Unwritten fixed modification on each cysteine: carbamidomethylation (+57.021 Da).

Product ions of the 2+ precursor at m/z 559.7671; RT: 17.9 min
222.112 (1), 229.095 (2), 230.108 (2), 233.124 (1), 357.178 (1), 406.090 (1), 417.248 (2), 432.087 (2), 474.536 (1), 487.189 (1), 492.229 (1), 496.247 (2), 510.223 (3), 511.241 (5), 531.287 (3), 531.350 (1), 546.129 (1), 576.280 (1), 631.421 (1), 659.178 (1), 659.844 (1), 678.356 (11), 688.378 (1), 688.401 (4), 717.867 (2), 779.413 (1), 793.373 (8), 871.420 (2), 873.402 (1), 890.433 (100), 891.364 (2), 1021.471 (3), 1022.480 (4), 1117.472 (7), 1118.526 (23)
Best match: PMPDFNLER [high]
PTMs: none
Molecular formula: C49H75N13O15S
Calculated mass: 1117.5226 Da
Precursor error: -2.7 ppm
Explained intensity: 77%
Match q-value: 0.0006
Order not shown by the fragments: L7-R9
Labelled peaks:
  417.248 y3
  531.287 y4
  678.356 y5
  793.373 y6
  890.433 y7
  1021.471 y8
  511.241 y8++
  873.402 y7-NH3
  1118.526 precursor
  357.178 internal NLE

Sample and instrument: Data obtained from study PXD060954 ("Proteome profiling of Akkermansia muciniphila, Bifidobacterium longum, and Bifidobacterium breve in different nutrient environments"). Origin (species): Akkermansia muciniphila ATCC BAA-835. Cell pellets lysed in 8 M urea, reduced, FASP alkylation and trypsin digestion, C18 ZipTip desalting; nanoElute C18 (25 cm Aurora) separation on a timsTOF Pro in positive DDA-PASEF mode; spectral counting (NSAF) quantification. Recorded for this sample: strain: ATCC BAA-835; treatment: monoculture; medium: BHI base medium; material: cell pellet; time: 24 h. Cleaved with trypsin. Instrument for these spectra: timsTOF Pro.